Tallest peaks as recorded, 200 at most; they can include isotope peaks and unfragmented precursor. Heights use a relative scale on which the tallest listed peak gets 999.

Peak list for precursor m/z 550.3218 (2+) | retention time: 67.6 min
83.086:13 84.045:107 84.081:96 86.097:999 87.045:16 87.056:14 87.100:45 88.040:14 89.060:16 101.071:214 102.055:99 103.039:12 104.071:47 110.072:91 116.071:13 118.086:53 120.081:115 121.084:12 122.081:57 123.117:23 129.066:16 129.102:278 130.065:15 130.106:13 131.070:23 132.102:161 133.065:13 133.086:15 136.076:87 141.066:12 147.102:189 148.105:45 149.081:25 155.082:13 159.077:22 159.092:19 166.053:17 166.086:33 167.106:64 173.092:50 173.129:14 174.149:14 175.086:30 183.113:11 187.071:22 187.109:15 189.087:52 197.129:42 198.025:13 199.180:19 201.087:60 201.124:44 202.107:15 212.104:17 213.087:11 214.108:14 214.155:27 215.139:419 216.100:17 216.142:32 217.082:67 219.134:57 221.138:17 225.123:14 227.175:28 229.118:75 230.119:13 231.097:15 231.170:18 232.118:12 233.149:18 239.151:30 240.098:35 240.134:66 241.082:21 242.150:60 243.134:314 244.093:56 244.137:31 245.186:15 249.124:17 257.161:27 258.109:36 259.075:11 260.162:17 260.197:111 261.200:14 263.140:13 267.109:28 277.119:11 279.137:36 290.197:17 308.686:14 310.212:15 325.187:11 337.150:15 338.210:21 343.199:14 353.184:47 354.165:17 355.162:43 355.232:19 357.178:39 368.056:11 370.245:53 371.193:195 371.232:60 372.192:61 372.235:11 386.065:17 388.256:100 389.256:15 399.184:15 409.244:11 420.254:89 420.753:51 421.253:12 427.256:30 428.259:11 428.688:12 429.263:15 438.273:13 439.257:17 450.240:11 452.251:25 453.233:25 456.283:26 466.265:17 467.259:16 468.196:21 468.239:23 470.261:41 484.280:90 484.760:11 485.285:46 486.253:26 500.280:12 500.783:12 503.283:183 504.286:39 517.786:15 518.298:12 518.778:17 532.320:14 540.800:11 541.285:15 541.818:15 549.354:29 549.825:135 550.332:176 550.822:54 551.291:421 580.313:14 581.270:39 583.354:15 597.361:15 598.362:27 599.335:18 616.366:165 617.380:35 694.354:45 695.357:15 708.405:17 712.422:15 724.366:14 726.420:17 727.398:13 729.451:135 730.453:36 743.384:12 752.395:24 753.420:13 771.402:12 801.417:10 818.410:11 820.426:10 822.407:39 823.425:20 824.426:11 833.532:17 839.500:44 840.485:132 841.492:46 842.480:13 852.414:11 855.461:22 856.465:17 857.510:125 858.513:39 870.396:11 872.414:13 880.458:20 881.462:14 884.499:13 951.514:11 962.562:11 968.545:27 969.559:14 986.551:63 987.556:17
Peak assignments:
- immonium E-H2O, 84.045
- immonium K-NH3, 84.081
- immonium L/I, 86.097
- immonium L/I 13C, 87.100
- immonium D, 88.040
- immonium Q, 101.071
- immonium E, 102.055
- y1, 132.102
- int(LI-CO), 199.180
- int(ID-CO), 201.124
- int(QL-CO), 214.155
- a2, 215.139
- int(DQ-CO), 216.100
- a2 13C, 216.142
- b2-H2O, 225.123
- int(LI), 227.175
- int(ID), 229.118
- int(EQ-H2O), 240.098
- int(QL), 242.150
- b2, 243.134
- int(DQ), 244.093
- b2 13C, 244.137
- int(QK), 257.161
- int(EQ), 258.109
- y2, 260.197
- y2 13C, 261.200
- y5^2, 308.686
- a3, 343.199
- b3-H2O, 353.184
- b3-NH3, 354.165
- int(QLI), 355.232
- int(IDQ), 357.178
- y3-H2O, 370.245
- b3, 371.193
- y3-NH3, 371.232
- y3-NH3 13C, 372.235
- y3, 388.256
- y3 13C, 389.256
- y7-H2O^2, 420.254
- y7-H2O^2 13C, 420.753
- y7-H2O^2 13C2, 421.253
- y7^2, 429.263
- a4, 456.283
- b4-H2O, 466.265
- int(QLID), 470.261
- b4, 484.280
- b4 13C, 485.285
- y4-NH3, 486.253
- y4, 503.283
- y4 13C, 504.286
- b5, 597.361
- y5-H2O, 598.362
- y5-NH3, 599.335
- y5, 616.366
- y6-NH3, 712.422
- y6, 729.451
- y6 13C, 730.453
- b7-NH3, 823.425
- b7-NH3 13C, 824.426
- y7-H2O, 839.500
- y7-NH3, 840.485
- y7-NH3 13C, 841.492
- y7, 857.510
- y7 13C, 858.513
- b8-NH3, 951.514
- b8, 968.545
- y8, 986.551
- y8 13C, 987.556
Potential peptides: {"LEQLIDQKL": "very strong, 99%"}
Modifications: none
Molecular formula: C49H86N12O16
Theoretical neutral mass: 1098.6285 Da
Error: +0.5 ppm
Share of listed intensity explained: 56%
Bond coverage: 8 of 8
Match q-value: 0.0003
From protein: Laminin subunit gamma-1 (LAMC1, P11047)
Residues the ladder does not order: none

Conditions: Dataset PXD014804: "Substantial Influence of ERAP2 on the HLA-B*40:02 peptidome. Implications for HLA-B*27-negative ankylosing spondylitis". The sample was taken from Homo sapiens. Sample conditions: strain: HMy2.C1R transfected with HLA-B*40:02; material: B lymphoblastoid cells; extract: HLA class I-bound peptides (W6/32 immunoaffinity, acid elution). The peptides were not produced by a protease digestion step. For these measurements the instrument was Q Exactive and fragmentation was done by HCD.